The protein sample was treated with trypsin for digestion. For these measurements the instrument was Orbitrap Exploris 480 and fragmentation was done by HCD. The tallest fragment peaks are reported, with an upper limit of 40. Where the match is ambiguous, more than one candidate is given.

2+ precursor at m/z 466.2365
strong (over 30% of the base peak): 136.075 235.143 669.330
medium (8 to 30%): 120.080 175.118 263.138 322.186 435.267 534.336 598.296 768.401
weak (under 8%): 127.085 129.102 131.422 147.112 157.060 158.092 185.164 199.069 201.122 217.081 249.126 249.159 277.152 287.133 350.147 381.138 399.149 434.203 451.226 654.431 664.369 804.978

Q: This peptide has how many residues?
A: Number of residues: 7.

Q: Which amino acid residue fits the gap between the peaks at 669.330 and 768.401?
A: The difference is 99.071, which corresponds to valine (V), residue mass 99.068.

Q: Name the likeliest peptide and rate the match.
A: YVAFFER (confidence 98%)

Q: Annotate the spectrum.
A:
120.080: imm. F
136.075: imm. Y
158.092: y1-NH3
175.118: y1
235.143: a2
263.138: b2
287.133: y2-NH3
434.203: y3-NH3
451.226: y3
598.296: y4
669.330: y5
768.401: y6